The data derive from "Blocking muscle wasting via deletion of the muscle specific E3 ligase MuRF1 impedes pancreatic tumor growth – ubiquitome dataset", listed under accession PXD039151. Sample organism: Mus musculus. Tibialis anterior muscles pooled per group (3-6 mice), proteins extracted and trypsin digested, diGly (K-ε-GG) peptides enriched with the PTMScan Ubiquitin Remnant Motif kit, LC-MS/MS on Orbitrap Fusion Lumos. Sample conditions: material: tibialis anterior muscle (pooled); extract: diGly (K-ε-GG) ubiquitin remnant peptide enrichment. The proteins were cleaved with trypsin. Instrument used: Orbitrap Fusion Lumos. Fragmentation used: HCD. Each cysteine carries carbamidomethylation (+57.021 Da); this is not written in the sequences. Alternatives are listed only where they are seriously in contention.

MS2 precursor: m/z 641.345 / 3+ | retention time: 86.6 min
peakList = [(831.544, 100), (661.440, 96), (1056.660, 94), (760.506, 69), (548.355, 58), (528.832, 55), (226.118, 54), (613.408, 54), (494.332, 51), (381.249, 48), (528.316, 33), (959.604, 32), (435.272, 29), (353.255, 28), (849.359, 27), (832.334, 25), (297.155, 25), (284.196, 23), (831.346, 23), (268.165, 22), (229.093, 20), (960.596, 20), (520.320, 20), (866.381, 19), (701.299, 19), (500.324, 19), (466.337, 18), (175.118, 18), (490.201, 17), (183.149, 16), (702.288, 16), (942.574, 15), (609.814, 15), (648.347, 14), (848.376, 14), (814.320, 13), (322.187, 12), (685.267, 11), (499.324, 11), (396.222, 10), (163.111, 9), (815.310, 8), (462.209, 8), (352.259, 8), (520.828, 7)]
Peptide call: NNNFQTFPQAVLLLFR 99%
Mods: none | Explained intensity: 65% | Backbone bonds with an ion: 11 of 15 | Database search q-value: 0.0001 | Neutral mass: 1921.013 Da | Order not shown by the fragments: N3-F4, Q5-F7
Peak labels: 175.118 y1 | 322.187 y2 | 435.272 y3 | 548.355 y4 | 661.440 y5 | 760.506 y6 | 831.544 y7 | 959.604 y8 | 1056.660 y9 | 528.832 y9 2+ | 229.093 b2 | 490.201 b4 | 866.381 b7 | 942.574 y8-NH3 | 520.320 y9-NH3 2+ | 701.299 b6-H2O | 702.288 b6-NH3 | 848.376 b7-H2O | 849.359 b7-NH3 | 462.209 a4 | 226.118 internal PQ | 284.196 internal AVL | 297.155 internal PQA | 396.222 internal PQAV